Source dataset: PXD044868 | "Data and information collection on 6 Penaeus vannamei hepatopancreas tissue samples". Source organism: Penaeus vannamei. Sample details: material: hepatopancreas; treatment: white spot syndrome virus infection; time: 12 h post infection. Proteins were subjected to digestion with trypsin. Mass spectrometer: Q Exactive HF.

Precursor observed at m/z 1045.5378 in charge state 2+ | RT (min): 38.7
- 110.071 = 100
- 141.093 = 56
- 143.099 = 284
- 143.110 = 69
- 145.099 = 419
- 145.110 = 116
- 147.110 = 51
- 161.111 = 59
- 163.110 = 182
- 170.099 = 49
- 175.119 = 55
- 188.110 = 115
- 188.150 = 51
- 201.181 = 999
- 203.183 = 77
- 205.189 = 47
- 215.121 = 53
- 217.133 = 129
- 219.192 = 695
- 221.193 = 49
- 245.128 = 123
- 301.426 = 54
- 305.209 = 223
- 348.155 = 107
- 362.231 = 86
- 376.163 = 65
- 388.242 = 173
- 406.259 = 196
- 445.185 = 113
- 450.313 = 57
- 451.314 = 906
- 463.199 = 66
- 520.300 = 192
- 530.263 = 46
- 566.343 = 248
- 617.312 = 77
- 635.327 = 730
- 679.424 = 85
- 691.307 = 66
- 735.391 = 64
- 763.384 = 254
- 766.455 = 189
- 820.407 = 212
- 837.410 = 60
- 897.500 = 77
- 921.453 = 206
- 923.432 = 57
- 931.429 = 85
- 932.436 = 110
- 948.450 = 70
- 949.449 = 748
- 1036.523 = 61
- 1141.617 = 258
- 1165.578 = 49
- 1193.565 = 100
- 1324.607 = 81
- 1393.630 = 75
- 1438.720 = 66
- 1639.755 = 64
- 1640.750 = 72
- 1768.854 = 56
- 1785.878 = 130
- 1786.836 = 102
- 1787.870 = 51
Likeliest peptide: [+304.2054]-TNDQGEPFMSIDK[+304.2054]
Assignment confidence: 0.99
Also possible: -
Modifications: an iTRAQ 8-plex tag on the N-terminus and an iTRAQ 8-plex tag on K13; Formula: C76[13C]14H144N22[15N]2O30S; Theoretical neutral mass: 2089.0611 Da; Error: -0.0 ppm; Share of listed intensity explained: 54%; Cleavages seen: 11 of 12; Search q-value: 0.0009; Taxon: Penaeus vannamei; Observed mass: 2089.061 Da
Ion assignments:
- 110.071 = 100 = ?
- 141.093 = 56 = ?
- 143.099 = 284 = ?
- 143.110 = 69 = ?
- 145.099 = 419 = ?
- 145.110 = 116 = ?
- 147.110 = 51 = ?
- 161.111 = 59 = ?
- 163.110 = 182 = ?
- 170.099 = 49 = ?
- 175.119 = 55 = ?
- 188.110 = 115 = ?
- 188.150 = 51 = ?
- 201.181 = 999 = ?
- 203.183 = 77 = ?
- 205.189 = 47 = ?
- 215.121 = 53 = ?
- 217.133 = 129 = internal-PF-28
- 219.192 = 695 = ?
- 221.193 = 49 = ?
- 245.128 = 123 = internal-PF
- 301.426 = 54 = ?
- 305.209 = 223 = intact tag
- 348.155 = 107 = ?
- 362.231 = 86 = ?
- 376.163 = 65 = ?
- 388.242 = 173 = ?
- 406.259 = 196 = b1
- 445.185 = 113 = ?
- 450.313 = 57 = ?
- 451.314 = 906 = y1
- 463.199 = 66 = internal-PFMS
- 520.300 = 192 = b2
- 530.263 = 46 = ?
- 566.343 = 248 = y2
- 617.312 = 77 = b3-18
- 635.327 = 730 = b3
- 679.424 = 85 = y3
- 691.307 = 66 = internal-PFMSID
- 735.391 = 64 = a4
- 763.384 = 254 = b4
- 766.455 = 189 = y4
- 820.407 = 212 = b5
- 837.410 = 60 = ?
- 897.500 = 77 = y5
- 921.453 = 206 = a6
- 923.432 = 57 = ?
- 931.429 = 85 = b6-18
- 932.436 = 110 = ?
- 948.450 = 70 = ?
- 949.449 = 748 = b6
- 1036.523 = 61 = precursor-18^2
- 1141.617 = 258 = y7
- 1165.578 = 49 = a8
- 1193.565 = 100 = b8
- 1324.607 = 81 = b9
- 1393.630 = 75 = b10-18
- 1438.720 = 66 = y10-17
- 1639.755 = 64 = b12
- 1640.750 = 72 = b12+i
- 1768.854 = 56 = ?
- 1785.878 = 130 = ?
- 1786.836 = 102 = ?
- 1787.870 = 51 = ?